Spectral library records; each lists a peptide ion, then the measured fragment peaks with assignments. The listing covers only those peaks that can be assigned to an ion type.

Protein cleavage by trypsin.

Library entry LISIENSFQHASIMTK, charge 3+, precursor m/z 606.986
129.102 / 179 <y1-H2O>
130.086 / 100 <y1-NH3>
147.113 / 208 <y1>
173.129 / 453 <internal-IS-CO>
199.180 / 1000 <a2>
201.124 / 160 <internal-IS>
202.084 / 15 <internal-NS>
215.139 / 34 <internal-IE-CO>
227.176 / 262 <b2>
230.150 / 21 <y2-H2O>
243.134 / 36 <internal-IE>
244.092 / 32 <internal-EN>
245.132 / 17 <internal-IM>
248.161 / 186 <y2>
296.197 / 39 <b3-H2O>
314.209 / 33 <b3>
330.166 / 24 <internal-SIE>
379.203 / 130 <y3>
492.285 / 27 <y4>
579.322 / 66 <y5>
650.353 / 87 <y6>
787.409 / 122 <y7>
915.473 / 75 <y8>
1062.540 / 43 <y9>
1149.573 / 27 <y10>
1263.620 / 39 <y11>
Reliability: 99%